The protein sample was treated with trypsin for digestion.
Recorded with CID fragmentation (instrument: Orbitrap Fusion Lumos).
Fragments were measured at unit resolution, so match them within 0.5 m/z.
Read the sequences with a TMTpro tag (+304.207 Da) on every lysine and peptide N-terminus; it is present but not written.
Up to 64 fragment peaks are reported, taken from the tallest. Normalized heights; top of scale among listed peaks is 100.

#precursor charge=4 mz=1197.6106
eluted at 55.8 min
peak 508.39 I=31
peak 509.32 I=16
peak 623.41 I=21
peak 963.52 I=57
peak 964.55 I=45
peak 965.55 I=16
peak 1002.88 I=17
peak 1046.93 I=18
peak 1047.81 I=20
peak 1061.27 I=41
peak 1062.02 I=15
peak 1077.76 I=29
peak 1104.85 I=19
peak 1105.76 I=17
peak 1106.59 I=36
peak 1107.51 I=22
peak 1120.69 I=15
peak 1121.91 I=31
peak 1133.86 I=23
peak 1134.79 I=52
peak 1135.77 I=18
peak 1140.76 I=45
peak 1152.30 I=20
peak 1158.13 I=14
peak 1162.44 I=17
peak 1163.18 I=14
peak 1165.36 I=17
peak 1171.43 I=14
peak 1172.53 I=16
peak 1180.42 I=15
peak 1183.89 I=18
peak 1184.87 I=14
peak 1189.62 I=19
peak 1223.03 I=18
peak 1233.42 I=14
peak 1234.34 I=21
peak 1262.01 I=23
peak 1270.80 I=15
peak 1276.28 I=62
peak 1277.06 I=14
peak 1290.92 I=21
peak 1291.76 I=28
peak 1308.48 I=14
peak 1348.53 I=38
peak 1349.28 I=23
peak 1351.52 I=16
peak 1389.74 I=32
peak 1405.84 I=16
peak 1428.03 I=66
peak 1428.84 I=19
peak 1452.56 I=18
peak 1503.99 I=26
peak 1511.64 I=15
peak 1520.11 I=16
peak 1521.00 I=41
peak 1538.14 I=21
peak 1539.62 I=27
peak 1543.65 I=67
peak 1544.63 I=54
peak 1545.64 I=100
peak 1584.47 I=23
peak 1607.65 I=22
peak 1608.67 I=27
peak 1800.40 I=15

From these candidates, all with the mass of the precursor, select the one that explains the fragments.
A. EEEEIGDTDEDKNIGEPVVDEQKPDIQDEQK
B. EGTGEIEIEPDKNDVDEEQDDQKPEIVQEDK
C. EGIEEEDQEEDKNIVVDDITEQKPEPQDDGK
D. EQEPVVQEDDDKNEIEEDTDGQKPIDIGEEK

C fits best.

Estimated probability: 99%
Fragment annotation:
508.39: y(2)
623.41: y(3)
963.52: y(6)
1061.27: y(20)^3
1077.76: b(13)^2
1104.85: y(14)^2
1106.59: b(7)
1107.51: b(7) isotope
1162.44: y(15)^2
1172.53: y(8)-NH3
1183.89: b(15)^2
1189.62: y(8)
1233.42: b(16)^2
1290.92: b(17)^2
1348.53: b(18)^2
1520.11: b(21)^2
1607.65: b(11)
1608.67: b(11) isotope
1800.40: b(23)^2